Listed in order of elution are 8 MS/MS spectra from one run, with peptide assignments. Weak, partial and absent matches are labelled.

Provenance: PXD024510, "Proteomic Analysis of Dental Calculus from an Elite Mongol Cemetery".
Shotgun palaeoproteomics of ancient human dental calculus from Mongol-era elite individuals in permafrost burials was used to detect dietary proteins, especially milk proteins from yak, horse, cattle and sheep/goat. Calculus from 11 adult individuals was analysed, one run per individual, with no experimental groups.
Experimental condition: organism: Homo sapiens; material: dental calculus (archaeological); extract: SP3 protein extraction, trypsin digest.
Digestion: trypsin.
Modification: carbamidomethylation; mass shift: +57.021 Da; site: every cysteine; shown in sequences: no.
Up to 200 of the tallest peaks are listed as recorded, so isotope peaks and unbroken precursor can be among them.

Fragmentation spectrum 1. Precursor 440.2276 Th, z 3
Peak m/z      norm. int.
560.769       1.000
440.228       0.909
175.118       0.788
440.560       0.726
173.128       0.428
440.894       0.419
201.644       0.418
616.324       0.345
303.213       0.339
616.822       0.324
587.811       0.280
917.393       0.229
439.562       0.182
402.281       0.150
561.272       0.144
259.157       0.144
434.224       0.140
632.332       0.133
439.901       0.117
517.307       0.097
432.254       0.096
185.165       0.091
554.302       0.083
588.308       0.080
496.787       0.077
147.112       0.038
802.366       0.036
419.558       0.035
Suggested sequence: SGN(deam)RISADDVKR [0.90]
Bond coverage: 7 of 11
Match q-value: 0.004
Peak assignments: 440.228: parent+++, 175.118: y1, 440.560: parent+++ isotope, 440.894: parent+++ 2nd isotope, 201.644: y3++, 616.324: y11++, 303.213: y2, 616.822: y11++ isotope, 587.811: y10++, 917.393: b9, 402.281: y3, 259.157: y4++, 434.224: parent-H2O+++, 632.332: y5, 517.307: y4, 588.308: y10++ isotope, 802.366: b8

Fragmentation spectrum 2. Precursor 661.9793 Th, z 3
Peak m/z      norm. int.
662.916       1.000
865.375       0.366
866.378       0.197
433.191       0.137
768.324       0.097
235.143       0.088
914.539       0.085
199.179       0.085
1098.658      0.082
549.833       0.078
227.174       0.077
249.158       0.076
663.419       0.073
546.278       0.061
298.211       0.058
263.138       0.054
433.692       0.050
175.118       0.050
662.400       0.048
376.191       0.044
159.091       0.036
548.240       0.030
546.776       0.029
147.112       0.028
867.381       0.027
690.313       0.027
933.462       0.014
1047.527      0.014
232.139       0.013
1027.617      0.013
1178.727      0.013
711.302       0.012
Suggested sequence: KDEN(deam)GKFIWPGYGDNSR [0.90]
Bond coverage: 7 of 16
Peak assignments: 865.375: y8, 866.378: y8 isotope, 433.191: y8++, 768.324: y7, 433.692: y8++ isotope, 175.118: y1, 376.191: y3, 159.091: Imm-W, 548.240: y5, 867.381: y8 2nd isotope, 933.462: b8, 711.302: y6

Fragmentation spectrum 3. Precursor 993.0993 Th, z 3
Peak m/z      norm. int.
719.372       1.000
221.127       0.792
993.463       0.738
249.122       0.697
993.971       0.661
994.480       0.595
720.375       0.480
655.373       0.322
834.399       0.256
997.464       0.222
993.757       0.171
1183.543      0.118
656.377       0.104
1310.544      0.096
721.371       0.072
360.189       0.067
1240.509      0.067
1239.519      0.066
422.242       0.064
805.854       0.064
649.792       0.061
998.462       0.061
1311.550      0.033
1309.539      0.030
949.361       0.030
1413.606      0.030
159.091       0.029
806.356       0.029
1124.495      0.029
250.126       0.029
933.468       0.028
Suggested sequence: TFICSEKEEDAGPTNN(deam)WYDPAEM(ox)KK [0.55] / TFICSEKEEDAGPTN(deam)NWYDPAEM(ox)KK [0.30]
Peak assignments (first sequence): 719.372: y6, 221.127: a2, 249.122: b2, 720.375: y6 isotope, 655.373: y6-CH4SO, 834.399: y7, 997.464: y8, 1183.543: y9, 656.377: y6-CH4SO isotope, 1310.544: b11, 360.189: y6++, 1239.519: b10, 422.242: y3, 805.854: y13++, 649.792: y10++, 998.462: y8 isotope, 1311.550: b11 isotope, 159.091: Imm-W, 806.356: y13++ isotope, 1124.495: b9, 250.126: b2 isotope, 933.468: y8-CH4SO

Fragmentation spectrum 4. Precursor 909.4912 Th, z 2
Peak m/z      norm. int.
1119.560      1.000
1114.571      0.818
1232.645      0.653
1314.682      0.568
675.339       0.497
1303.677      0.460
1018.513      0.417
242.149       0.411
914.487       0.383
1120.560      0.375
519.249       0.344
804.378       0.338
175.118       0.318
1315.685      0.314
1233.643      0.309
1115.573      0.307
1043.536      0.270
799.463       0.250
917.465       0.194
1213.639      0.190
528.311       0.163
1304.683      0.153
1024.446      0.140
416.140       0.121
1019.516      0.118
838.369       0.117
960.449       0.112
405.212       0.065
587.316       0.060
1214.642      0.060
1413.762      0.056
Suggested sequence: GLAYVTVAEDGTLGGPVAK [0.60] / GLAYVTVAESGELGGPVAK [0.35]
Peak assignments (first sequence): 1114.571: y12, 1314.682: y14, 242.149: b3, 914.487: y10, 1315.685: y14 isotope, 1115.573: y12 isotope, 1043.536: y11, 799.463: y9, 1213.639: y13, 528.311: y6, 405.212: b4, 587.316: b6-H2O, 1214.642: y13 isotope, 1413.762: y15

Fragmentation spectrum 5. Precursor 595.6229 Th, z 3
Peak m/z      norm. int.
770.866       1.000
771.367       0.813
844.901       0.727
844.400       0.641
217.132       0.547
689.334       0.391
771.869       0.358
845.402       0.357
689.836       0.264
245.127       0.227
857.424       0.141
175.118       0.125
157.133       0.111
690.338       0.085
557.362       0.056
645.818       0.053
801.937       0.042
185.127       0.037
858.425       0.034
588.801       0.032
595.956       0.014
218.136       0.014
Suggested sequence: PFYSNYRPQFYFR [0.99]
Bond coverage: 7 of 12
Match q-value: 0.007
Peak assignments: 770.866: y11++, 771.367: y11++ isotope, 844.901: y12++ isotope, 844.400: y12++, 217.132: a2, 689.334: y10++, 771.869: y11++ 2nd isotope, 845.402: y12++ 2nd isotope, 689.836: y10++ isotope, 245.127: b2, 857.424: y6, 175.118: y1, 690.338: y10++ 2nd isotope, 645.818: y9++, 858.425: y6 isotope, 588.801: y8++, 218.136: a2 isotope

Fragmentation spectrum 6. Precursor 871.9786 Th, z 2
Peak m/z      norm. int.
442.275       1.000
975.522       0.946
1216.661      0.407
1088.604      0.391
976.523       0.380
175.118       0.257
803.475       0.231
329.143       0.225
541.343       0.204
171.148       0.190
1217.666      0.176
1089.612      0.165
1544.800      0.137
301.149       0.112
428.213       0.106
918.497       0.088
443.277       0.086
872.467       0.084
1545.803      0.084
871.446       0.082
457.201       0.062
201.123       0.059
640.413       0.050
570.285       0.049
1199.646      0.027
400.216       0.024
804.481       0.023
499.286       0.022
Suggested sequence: VVDGGVQIGDYVVPVAR [0.99]
Bond coverage: 11 of 16
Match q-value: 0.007
Peak assignments: 442.275: y4, 975.522: y9, 1216.661: y11, 1088.604: y10, 976.523: y9 isotope, 175.118: y1, 803.475: y7, 329.143: internal-VDGG, 541.343: y5, 171.148: a2, 1217.666: y11 isotope, 1089.612: y10 isotope, 1544.800: y15, 428.213: b5, 918.497: y8, 443.277: y4 isotope, 1545.803: y15 isotope, 640.413: y6, 1199.646: y11-NH3, 400.216: a5, 804.481: y7 isotope

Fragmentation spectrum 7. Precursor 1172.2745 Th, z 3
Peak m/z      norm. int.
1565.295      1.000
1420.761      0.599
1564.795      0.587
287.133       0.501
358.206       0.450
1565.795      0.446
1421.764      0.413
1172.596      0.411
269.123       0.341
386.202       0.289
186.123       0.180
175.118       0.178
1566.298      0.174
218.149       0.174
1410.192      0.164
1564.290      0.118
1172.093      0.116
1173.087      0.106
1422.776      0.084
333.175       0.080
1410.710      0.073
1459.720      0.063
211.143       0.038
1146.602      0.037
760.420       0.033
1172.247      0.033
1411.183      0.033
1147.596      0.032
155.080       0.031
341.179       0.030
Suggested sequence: ATNVPLVAEQYENAHGVFIGSAVASEVTAAALDAK picked at isotope +1 [0.60]
Peak assignments: 1565.295: y31++ isotope, 1564.795: y31++, 287.133: b3, 358.206: a4, 1565.795: y31++ 2nd isotope, 269.123: b3-H2O, 386.202: b4, 1566.298: y31++ 3rd isotope, 218.149: y2, 1410.192: y28++, 333.175: y3, 1459.720: y29++, 211.143: internal-PL, 1146.602: y12, 760.420: y8, 1147.596: y12 isotope, 155.080: b2-H2O

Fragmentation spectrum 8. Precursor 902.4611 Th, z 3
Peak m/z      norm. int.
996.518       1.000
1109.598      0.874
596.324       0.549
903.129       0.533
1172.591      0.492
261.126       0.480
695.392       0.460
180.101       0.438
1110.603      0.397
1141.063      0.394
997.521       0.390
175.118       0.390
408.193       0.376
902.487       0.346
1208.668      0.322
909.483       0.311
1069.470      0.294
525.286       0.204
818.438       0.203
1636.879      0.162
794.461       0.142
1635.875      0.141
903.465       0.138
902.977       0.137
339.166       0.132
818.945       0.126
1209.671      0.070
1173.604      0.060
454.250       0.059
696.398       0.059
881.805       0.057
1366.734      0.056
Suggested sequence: LM(ox)FYGQGAGGAPTASAVLSDVVAAAAHR picked at isotope +1 [0.99]
Bond coverage: 14 of 27
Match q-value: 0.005
Peak assignments: 996.518: y10, 1109.598: y11, 596.324: y6, 261.126: b2, 695.392: y7, 1110.603: y11 isotope, 997.521: y10 isotope, 175.118: y1, 408.193: b3, 1208.668: y12, 909.483: y9, 1069.470: b11, 525.286: y5, 818.438: y17++, 1636.879: y17 isotope, 794.461: y8, 1635.875: y17, 818.945: y17++ isotope, 1209.671: y12 isotope, 454.250: y4, 696.398: y7 isotope, 1366.734: y14